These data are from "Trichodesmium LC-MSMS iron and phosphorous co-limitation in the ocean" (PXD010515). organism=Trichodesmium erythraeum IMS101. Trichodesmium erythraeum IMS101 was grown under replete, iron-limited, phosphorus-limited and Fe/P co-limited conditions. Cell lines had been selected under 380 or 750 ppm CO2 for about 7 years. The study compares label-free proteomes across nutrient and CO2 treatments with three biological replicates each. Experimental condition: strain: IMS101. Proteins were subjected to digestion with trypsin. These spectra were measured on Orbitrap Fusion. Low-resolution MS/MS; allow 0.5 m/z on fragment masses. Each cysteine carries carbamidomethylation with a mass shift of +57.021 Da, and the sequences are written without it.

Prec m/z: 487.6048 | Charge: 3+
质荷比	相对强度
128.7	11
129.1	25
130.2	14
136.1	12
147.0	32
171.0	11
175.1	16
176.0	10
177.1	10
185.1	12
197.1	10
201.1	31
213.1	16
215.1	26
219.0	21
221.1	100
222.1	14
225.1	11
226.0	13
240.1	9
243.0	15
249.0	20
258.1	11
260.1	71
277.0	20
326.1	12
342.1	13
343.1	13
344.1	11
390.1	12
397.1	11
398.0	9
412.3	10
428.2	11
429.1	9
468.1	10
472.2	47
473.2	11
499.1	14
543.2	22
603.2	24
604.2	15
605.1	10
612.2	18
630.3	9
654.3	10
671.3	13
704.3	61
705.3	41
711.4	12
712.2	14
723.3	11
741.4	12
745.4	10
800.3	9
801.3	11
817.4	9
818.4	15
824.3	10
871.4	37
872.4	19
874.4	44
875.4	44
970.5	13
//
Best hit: TFELVAEKAPDIK
ID confidence: 99%
Formula: C67H109N15O21
Theoretical neutral mass: 1459.7922 Da
Precursor mass error: +0.2 ppm
Bond coverage: 9 of 12
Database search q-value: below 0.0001
Order not fixed by the main ion series: T1-F2, E3-L4, P10-D11
What each peak is: 147.0 y1, 260.1 y2, 472.2 y4, 543.2 y5, 671.3 y6, 800.3 y7, 871.4 y8, 970.5 y9, 249.0 b2, 221.1 a2, 473.2 y4 M+1, 872.4 y8 M+1